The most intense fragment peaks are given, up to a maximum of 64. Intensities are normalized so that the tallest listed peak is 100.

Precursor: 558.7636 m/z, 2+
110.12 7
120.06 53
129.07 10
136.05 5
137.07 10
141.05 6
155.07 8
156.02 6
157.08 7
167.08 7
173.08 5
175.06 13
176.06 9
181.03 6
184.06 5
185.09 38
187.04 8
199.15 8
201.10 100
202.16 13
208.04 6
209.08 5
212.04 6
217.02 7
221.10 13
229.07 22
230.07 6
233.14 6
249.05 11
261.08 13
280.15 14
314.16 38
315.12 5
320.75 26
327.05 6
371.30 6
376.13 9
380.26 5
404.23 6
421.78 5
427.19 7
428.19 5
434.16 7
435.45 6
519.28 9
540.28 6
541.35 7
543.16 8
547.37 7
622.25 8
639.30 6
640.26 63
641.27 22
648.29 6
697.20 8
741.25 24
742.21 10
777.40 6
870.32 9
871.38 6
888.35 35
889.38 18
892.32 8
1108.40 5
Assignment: DIFTPNDER[Label:13C(6)15N(4)] (99%)
Modified residues: a heavy SILAC label on R9
Chemical formula: C41[13C]6H71N9[15N]4O18
Matched intensity: 60%
Bonds covered: 6 of 8
Neutral mass: 1115.513 Da
Residues the ladder does not order: D1-I2, N6-D7
Ions assigned: y1 = 185.09, y2 = 314.16, y4 = 543.16, y5 = 640.26, y5^2 = 320.75, y6 = 741.25, y6^2 = 371.30, y7 = 888.35, b2 = 229.07, b3 = 376.13, y1-H2O = 167.08, y5-H2O = 622.25, y7-H2O = 870.32, b2-NH3 = 212.04, a2 = 201.10, F immonium = 120.06, y5 iso1 = 641.27, y6 iso1 = 742.21, y7 iso1 = 889.38

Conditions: The sample comes from Homo sapiens. Spectra were acquired on Orbitrap Fusion. Fragment tolerance: 0.5 m/z.